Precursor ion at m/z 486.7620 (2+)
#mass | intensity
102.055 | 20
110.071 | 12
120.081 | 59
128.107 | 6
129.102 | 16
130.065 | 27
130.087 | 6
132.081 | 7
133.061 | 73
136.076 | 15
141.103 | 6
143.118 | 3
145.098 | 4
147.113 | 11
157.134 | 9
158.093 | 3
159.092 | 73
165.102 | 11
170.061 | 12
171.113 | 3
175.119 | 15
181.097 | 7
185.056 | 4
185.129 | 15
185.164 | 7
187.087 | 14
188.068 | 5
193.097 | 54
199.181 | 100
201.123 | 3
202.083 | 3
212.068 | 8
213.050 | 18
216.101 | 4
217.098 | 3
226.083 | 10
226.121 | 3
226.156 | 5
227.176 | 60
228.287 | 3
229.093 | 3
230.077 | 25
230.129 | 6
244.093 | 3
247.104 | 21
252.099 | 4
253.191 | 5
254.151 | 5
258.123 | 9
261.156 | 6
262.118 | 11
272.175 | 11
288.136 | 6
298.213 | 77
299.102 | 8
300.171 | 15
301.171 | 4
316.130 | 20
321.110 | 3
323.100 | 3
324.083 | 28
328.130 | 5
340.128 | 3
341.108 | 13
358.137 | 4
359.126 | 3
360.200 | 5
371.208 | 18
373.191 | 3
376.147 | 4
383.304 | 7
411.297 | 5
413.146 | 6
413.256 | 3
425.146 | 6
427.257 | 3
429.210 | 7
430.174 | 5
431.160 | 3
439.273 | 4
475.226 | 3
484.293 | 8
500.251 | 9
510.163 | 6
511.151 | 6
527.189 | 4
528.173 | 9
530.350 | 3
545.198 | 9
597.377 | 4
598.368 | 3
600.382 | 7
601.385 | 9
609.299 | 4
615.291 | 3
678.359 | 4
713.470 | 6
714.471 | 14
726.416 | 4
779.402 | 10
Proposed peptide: LIALWENN, very high
Chemical formula: C45H69N11O13; Error: +1.9 ppm; Intensity explained: 44%; Cleavages seen: 6 of 7; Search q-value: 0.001; Neutral mass: 971.509 Da; Specificity: one end was not made by the enzyme; Residues whose order the peaks leave open: none
Fragment annotation:
199.181 → a2
298.213 → b3
159.092 → immonium W
133.061 → y1
227.176 → b2
230.077 → y2-NH3
247.104 → y2
102.055 → immonium E
371.208 → int(ALW)
500.251 → int(ALWE)
545.198 → y4-NH3
484.293 → int(IALW)
383.304 → a4
429.210 → int(LWE)
411.297 → b4
430.174 → int(WEN)
358.137 → y3-H2O
376.147 → y3
726.416 → b6
597.377 → b5
229.093 → y2-H2O

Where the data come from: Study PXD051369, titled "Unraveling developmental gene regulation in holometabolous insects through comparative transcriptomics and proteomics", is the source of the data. Organism(s): Bombyx mori. The sample: material: whole animal; time: egg, freshly laid (white); stage: egg. Protease: trypsin. Peptides were fragmented with HCD and the spectra were recorded on Orbitrap Exploris 480.